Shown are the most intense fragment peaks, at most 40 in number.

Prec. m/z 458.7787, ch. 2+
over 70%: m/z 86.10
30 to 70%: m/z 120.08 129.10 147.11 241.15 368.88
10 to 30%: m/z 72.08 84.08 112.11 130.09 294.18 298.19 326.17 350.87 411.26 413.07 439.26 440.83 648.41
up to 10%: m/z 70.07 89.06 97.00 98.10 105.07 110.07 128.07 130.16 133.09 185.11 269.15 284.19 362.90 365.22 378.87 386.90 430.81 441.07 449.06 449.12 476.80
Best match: (+26.02)-LEGLLAFK
Posterior probability: 90%
Mods: an acetaldehyde adduct on the N-terminus; Error: -0.1 ppm; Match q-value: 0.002; Protein match: Methylglutaconyl-CoA hydratase, mitochondrial (Auh, Q9JLZ3); Location: 297-304; Precursor neutral mass: 915.543 Da
Ions assigned: 147.11 y1 | 294.18 y2 | 365.22 y3 | 648.41 y6 | 269.15 b2 | 326.17 b3 | 439.26 b4 | 129.10 y1-H2O | 130.09 y1-NH3 | 112.11 a1 | 241.15 a2 | 411.26 a4 | 284.19 internal GLL | 84.08 imm(K-NH3) | 86.10 imm(L/I) | 120.08 imm(F)

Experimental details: The sample analysed here came from Mus musculus. The study combines metabolic labelling of live mice with heavy lysine (K6) and proteomic profiling to measure protein turnover and abundance in brain and spinal cord. Mouse models of neurodegeneration (TgCRND8, App NL-F knockin, SOD1-G93A) at presymptomatic and symptomatic ages are compared with age-matched wild-type mice, and ageing wild-type mice are also compared. Mice fed 13C6-lysine diet for 6-8 days; tissue fractionated, proteins detergent-extracted, SDS-PAGE, 16 gel slices in-gel trypsin digested; nanoLC C18 120 min gradient, Q Exactive Plus DDA HCD; SILAM turnover and label-free quantification in MaxQuant. Conditions of this sample: medium: heavy lysine (13C6-lysine) diet. Protease for the digest: trypsin. How were the ions fragmented? By HCD.